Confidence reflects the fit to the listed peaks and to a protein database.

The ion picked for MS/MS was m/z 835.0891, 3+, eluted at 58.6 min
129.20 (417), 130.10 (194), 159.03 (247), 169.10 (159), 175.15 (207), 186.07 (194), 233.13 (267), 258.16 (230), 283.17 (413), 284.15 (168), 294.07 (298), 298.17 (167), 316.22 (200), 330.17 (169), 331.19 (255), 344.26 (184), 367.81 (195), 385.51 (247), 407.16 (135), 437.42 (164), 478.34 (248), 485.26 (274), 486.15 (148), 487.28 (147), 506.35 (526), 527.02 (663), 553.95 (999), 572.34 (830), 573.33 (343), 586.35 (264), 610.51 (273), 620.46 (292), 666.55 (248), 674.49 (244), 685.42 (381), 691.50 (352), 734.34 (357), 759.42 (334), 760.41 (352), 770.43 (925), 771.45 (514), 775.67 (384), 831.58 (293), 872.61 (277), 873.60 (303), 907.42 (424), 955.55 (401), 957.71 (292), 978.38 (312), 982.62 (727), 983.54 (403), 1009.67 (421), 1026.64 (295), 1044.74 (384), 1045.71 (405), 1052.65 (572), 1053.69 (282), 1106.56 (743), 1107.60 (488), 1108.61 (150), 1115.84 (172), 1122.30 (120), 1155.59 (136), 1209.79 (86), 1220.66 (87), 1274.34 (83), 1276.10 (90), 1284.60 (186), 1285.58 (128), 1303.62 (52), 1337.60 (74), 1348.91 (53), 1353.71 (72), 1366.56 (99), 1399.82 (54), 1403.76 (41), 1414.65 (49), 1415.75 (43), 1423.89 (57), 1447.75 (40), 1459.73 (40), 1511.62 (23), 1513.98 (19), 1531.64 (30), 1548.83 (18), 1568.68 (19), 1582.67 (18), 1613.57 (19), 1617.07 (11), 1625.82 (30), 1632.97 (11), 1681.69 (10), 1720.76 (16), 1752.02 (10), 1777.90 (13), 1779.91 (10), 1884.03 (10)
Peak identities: 129.20 y_1-H2O | 258.16 y_2-NH3 | 294.07 b_2 | 407.16 b_3 | 478.34 b_8 2+ or a_4 | 506.35 b_4 | 553.95 y_9 2+ | 610.51 y_10 2+ | 620.46 b_5 | 674.49 b_6-NH3 | 691.50 b_6 | 759.42 y_6 | 831.58 y_14 2+ | 872.61 y_7 | 907.42 y_15 2+ | 955.55 b_8 | 1009.67 y_8 | 1026.64 b_9 | 1106.56 y_9 | 1107.60 y_9 iso1 | 1155.59 b_10 | 1284.60 b_11 | 1285.58 b_11 iso1 | 1348.91 y_11 | 1459.73 y_12-H2O | 1548.83 y_13 | 1884.03 y_16
Proposed peptide: HRLVNAC[+47.9847]LAEELPHIHAFEQK (fairly confident, 90%)
Elemental formula: C109H171N33O33S
Error: +0.7 ppm
Cleavages seen: 14 of 20
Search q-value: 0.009
Source protein: BolA-like protein 2 (BOLA2, Q9H3K6)
Precursor neutral mass: 2502.245 Da
Stretches of unproven order: H1-R2, H16-K21

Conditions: Sample: Homo sapiens. Recorded for this sample: strain: HEK293T; material: cells; extract: GFP-Trap immunoprecipitate, on-bead tryptic digest. Proteins were cut into peptides with trypsin. For these measurements the instrument was Orbitrap Fusion and fragmentation was done by HCD. The fragment scans are low resolution (about ±0.5 m/z).